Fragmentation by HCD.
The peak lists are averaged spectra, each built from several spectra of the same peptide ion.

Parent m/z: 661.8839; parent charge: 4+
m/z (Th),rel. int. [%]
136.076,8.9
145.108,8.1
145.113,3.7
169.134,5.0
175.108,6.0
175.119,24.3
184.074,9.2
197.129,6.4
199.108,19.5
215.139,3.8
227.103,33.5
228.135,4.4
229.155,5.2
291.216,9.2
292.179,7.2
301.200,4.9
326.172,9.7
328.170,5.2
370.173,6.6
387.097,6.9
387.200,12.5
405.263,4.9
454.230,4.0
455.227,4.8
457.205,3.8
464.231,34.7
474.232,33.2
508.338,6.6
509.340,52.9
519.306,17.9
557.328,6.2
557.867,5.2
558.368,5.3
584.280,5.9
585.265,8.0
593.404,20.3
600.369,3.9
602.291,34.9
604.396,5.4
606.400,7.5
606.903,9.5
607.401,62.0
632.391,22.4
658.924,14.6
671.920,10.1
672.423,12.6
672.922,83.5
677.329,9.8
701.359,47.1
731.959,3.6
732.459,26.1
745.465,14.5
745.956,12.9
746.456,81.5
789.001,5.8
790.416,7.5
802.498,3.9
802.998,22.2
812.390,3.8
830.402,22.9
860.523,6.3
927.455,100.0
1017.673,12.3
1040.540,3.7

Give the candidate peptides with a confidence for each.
{"(itraq4)-FLNLIK(itraq4)PVMFLLPEVQSPDR": "secure"}

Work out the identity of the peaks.
cleaved tag (145.108), int PV-CO (169.134), y1 (175.119), int PV (197.129), int PE-CO (199.108), int PE (227.103), int LN (228.135), b1 (292.179), int PEV (326.172), int PVM (328.170), y3-NH3 (370.173), y3 (387.200), b2 (405.263), int PEVQ (454.230), y8-H2O²⁺ (455.227), y4-NH3 (457.205), y8²⁺ (464.231), y4 (474.232), b6²⁺ (509.340), b3 (519.306), b7²⁺ (557.867), b7²⁺ iso1 (558.368), y5-H2O (584.280), y5-NH3 (585.265), int K(itraq4)PVM (600.369), y5 (602.291), a4 (604.396), b8²⁺ (607.401), b4 (632.391), b9²⁺ (672.922), y6 (701.359), b10²⁺ (746.456), b11²⁺ (802.998), y7-H2O (812.390), y7 (830.402), y8 (927.455), b6 (1017.673), y9 (1040.540)

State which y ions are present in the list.
y1, y3, y4, y5, y6, y7, y8 and y9.

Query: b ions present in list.
b1, b2, b3, b4, b6, b7, b8, b9, b10 and b11.

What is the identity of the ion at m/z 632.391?
Peak m/z 632.391 -> b4: the first 4 residues (FLNL), charge 1+.